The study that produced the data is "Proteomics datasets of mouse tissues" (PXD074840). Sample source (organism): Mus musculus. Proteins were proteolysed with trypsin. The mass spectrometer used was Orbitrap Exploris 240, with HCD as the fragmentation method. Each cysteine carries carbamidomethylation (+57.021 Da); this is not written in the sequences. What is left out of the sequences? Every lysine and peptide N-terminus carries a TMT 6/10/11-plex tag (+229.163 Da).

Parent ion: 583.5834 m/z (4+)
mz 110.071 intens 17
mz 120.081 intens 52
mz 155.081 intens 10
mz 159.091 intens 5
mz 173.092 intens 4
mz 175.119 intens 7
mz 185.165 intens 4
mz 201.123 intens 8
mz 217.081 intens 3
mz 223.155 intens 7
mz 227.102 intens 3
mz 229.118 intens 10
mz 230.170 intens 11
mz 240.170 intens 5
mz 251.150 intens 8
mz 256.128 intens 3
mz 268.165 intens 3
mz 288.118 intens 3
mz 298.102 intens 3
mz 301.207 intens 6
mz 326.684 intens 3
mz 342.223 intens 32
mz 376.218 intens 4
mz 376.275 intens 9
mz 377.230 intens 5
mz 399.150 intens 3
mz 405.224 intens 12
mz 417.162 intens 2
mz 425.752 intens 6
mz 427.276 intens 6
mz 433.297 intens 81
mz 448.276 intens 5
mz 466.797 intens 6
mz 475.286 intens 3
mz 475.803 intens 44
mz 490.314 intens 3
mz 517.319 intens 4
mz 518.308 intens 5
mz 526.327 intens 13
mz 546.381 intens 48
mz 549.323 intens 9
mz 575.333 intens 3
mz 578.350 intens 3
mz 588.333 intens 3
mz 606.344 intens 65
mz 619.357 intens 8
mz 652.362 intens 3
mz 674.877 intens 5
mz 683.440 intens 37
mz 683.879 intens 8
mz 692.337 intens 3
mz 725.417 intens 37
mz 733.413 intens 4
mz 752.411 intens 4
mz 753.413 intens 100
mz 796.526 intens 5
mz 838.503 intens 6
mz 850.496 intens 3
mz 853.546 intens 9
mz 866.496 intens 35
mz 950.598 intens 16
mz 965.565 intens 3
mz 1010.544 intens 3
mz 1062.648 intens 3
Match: AFTGFIVEADTPGIHIGK
Certainty: 99%
Modifications: only the fixed ones
Elemental formula: C103[13C]8H173N23[15N]2O29
Bond coverage: 16 of 17
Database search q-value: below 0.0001
Taxon: Mus musculus
Neutral mass: 2330.304 Da
Annotation: 110.071 = imm H, 120.081 = imm F, 155.081 = int. PG, 201.123 = int. VE-CO, 217.081 = int. DT, 223.155 = int. IH-CO, 229.118 = int. VE, 230.170 = tag ion, 251.150 = int. IH, 256.128 = int. TPG, 268.165 = int. PGI, 288.118 = int. ADT, 301.207 = b_1, 342.223 = y_4++, 376.275 = y_1, 405.224 = int. PGIH, 417.162 = int. EADT, 427.276 = y_6++, 433.297 = y_2, 448.276 = b_2, 475.803 = y_7++, 517.319 = y_8-H2O++, 518.308 = int. PGIHI, 526.327 = y_8++, 546.381 = y_3, 549.323 = b_3, 575.333 = int. PGIHIG, 578.350 = a_4, 588.333 = b_4-H2O, 606.344 = b_4, 619.357 = y_10++, 674.877 = y_11-H2O++, 683.440 = y_4, 683.879 = y_11++, 725.417 = a_5, 733.413 = y_12++, 753.413 = b_5, 796.526 = y_5, 838.503 = a_6, 853.546 = y_6, 866.496 = b_6, 950.598 = y_7, 965.565 = b_7